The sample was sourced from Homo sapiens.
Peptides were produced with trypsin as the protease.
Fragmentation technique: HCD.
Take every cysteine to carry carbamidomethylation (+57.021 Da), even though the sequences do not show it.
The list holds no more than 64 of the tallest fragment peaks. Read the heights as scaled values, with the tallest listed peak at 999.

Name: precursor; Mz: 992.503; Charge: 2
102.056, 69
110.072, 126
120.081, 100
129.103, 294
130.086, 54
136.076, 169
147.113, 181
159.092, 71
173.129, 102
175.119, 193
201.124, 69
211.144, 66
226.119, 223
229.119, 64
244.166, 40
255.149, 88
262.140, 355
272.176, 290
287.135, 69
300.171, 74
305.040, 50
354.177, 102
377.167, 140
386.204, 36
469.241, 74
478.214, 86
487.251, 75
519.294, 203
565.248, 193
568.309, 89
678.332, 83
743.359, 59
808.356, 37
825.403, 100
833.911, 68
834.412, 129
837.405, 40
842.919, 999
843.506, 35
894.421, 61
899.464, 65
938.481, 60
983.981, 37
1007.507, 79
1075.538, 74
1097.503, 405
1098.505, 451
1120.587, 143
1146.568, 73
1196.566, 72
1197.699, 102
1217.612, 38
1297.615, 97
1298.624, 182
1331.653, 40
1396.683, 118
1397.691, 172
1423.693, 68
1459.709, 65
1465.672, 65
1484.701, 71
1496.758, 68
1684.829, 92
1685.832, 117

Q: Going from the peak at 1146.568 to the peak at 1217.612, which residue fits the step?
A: Spacing 71.044 -> alanine (A), residue mass 71.037.

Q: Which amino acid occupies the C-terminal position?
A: K, lysine.

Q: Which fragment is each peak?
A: 147.113 is y1+ +K; 262.140 is y2+ +D; 377.167 is y3+ +N(+0.98); 478.214 is y4+ +T; 565.248 is y5+ +S; 678.332 is y6+ +L; 938.481 is y8+ +FL; 1075.538 is y9+ +H; 1146.568 is y10+ +A; 1217.612 is y11+ +A; 1331.653 is y12+ +N; 1459.709 is y13+ +Q; 1684.829 is y15+ +PQ; 842.919 is y15++; 899.464 is y16++ +L; 300.171 is b2+ +WL; 129.103 is y1-H2O+; 130.086 is y1-NH3+; 833.911 is y15-H2O++; 834.412 is y15-NH3++; 272.176 is a2+; 983.981 is prec-NH3++; 173.129 is int LS-CO; 201.124 is int LS; 211.144 is int LP; 226.119 is int PQ; 354.177 is int PQQ; 110.072 is Imm-H; 120.081 is Imm-F; 159.092 is Imm-W; 1685.832 is y15+ isotope

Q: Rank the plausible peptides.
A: WLPQQNAAHFLLSTN(+0.98)DK
Estimated confidence: 99%

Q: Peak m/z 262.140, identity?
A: What appears at m/z 262.140 is y2+, namely the last 2 residues (DK), charge 1+.

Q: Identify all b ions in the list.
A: b2.